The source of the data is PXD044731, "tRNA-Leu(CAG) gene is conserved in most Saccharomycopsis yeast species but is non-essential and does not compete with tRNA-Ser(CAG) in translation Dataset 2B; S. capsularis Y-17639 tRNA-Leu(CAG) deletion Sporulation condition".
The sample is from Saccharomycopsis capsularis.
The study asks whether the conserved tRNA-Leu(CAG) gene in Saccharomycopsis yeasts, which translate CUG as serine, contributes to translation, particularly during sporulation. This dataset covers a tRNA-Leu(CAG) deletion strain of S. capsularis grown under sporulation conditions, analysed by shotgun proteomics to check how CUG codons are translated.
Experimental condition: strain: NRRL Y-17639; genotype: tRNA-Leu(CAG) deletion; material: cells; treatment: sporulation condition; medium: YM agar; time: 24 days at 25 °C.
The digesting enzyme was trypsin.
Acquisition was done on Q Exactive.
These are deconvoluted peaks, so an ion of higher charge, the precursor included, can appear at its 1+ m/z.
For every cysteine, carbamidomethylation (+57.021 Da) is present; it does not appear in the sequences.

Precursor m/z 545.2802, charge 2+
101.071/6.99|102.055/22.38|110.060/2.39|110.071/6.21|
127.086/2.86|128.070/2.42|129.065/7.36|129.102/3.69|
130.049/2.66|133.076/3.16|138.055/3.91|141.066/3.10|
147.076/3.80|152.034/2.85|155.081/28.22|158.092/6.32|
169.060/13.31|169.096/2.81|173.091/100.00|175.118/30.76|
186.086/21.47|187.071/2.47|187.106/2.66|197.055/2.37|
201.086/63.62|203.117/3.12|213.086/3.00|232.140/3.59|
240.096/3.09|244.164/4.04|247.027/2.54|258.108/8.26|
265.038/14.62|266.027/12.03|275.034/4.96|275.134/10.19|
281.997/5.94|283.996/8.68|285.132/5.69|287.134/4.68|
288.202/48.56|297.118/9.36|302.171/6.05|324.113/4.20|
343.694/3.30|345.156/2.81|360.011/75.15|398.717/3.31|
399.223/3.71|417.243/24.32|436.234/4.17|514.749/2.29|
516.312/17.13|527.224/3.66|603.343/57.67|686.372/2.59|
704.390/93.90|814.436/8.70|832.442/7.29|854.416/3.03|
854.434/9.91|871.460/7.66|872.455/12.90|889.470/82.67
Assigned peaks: Q immonium 101.071 | E immonium 102.055 | y1-NH3+ 158.092 | int. EG-H2O 169.060 | int. SV-H2O 169.096 | a2+ 173.091 | y1+ 175.118 | int. GQ 186.086 | int. EG 187.071 | int. SV 187.106 | b2+ 201.086 | b3-H2O+ 240.096 | b3+ 258.108 | int. GQT 287.134 | y2+ 288.202 | y6-H2O++ 343.694 | y3+ 417.243 | y8-H2O++ 436.234 | y4+ 516.312 | y5+ 603.343 | y6+ 704.390 | y7-H2O+ 814.436 | y7+ 832.442 | y8-H2O+ 871.460 | y8+ 889.470
Suggested sequence: AEGQTSVEIR
Confidence: 99%
Modified residues: none; Formula: C44H76N14O18; Error: -0.3 ppm; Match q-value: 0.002; From protein: Hsp70 family ATPase (DASC09_040250, A0AAV5QP65); Peptide ends: one end was not made by the enzyme; Order not fixed by the main ion series: A1-E2